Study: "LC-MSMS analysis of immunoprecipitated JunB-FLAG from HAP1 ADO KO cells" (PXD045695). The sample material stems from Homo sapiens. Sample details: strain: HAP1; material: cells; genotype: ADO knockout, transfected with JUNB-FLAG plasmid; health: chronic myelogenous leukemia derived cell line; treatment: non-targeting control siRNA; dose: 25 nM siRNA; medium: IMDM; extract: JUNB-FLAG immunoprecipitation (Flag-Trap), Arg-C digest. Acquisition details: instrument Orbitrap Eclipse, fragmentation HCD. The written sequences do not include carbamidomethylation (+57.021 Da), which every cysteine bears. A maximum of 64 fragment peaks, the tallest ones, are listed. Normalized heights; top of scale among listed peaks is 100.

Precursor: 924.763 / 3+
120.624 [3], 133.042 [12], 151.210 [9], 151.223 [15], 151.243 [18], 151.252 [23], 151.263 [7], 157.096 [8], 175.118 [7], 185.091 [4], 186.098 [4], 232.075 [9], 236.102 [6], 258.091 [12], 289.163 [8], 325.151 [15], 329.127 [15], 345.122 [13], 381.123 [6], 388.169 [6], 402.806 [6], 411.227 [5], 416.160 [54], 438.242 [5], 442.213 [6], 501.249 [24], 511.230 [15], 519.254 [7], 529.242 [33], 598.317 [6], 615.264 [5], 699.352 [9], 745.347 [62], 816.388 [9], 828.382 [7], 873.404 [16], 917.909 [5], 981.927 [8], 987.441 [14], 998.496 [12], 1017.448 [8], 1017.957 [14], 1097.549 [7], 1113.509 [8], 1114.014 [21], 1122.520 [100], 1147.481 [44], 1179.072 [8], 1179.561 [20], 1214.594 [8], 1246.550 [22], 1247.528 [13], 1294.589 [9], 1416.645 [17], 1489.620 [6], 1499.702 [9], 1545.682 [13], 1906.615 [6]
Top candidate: SPCALPLAECKEGLVCNGAPETENR (very strong, 99%)
Calculated mass: 2771.2677 Da
Matched intensity: 75%
Bonds covered: 17 of 24
Protein match: Phosphatidylinositol-3,5-bisphosphate 3-phosphatase MTMR3 (MTMR3, Q13615)
Residues the ladder does not order: S1-P2, P6-L7, E9-K11, G13-L14, P20-E21, T22-E23
Matched peaks: C(cam) immonium 133.042; a(2) 157.096; y(1) 175.118; b(2) 185.091; int CA 232.075; int PC 258.091; y(2) 289.163; int PCA 329.127; b(3) 345.122; b(4) 416.160; int PCAL 442.213; y(4)-H2O 501.249; b(5)-H2O 511.230; y(4) 519.254; b(5) 529.242; y(11)-NH3++ 615.264; int PLAECK 699.352; y(6) 745.347; y(7) 816.388; y(15)-H2O++ 828.382; y(8) 873.404; y(17)++ 981.927; y(9) 987.441; y(18)++ 1017.448; y(18)++ iso1 1017.957; y(20)-H2O++ 1113.509; y(20)-NH3++ 1114.014; y(20)++ 1122.520; y(10) 1147.481; y(21)++ 1179.072; y(22)++ 1214.594; y(11) 1246.550; y(23)++ 1294.589; y(13) 1416.645; y(14) 1545.682